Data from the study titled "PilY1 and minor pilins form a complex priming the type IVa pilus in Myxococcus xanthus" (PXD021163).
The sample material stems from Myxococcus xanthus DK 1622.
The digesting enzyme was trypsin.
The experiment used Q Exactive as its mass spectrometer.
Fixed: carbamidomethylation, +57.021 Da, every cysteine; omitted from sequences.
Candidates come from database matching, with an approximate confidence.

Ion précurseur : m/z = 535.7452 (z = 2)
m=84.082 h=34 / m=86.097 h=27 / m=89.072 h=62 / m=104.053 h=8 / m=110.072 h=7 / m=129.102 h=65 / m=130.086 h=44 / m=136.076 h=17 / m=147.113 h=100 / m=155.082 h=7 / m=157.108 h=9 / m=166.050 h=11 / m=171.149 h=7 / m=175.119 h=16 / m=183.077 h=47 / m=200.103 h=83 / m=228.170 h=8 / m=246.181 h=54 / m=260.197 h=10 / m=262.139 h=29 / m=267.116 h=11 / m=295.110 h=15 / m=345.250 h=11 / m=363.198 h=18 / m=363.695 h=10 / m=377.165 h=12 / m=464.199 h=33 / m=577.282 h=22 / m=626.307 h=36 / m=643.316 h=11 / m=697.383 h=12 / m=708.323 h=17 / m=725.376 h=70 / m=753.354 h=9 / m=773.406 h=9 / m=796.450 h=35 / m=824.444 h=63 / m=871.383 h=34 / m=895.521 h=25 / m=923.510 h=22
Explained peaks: 147.11 = y1, 262.14 = y2, 377.17 = y3, 464.20 = y4, 577.28 = y5, 708.32 = y6, 871.38 = y7, 200.10 = b2, 129.10 = y1-H2O, 130.09 = y1-NH3, 183.08 = b2-NH3, 267.12 = int(YM-CO), 295.11 = int(YM), 84.08 = Imm-K-NH3, 86.10 = Imm-L/I, 104.05 = Imm-M, 136.08 = Imm-Y
Candidate: AQYMISDDK 99%
Modified residues: none
Monoisotopic mass: 1069.4750 Da
Mass error: +0.8 ppm
Matched intensity: 53%
Bond coverage: 7 of 8
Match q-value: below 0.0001
From protein: Adventurous gliding motility protein AgmX (agmX, Q1D2V2)
Organism: Myxococcus xanthus
Stretches of unproven order: A1-Q2
Likely co-fragmented peptide: RPSGPMVVVK, 2+, precursor 535.31. Ions: 246.18 = y2, 345.25 = y3, 626.31 = b6, 725.38 = b7, 824.44 = b8, 923.51 = b9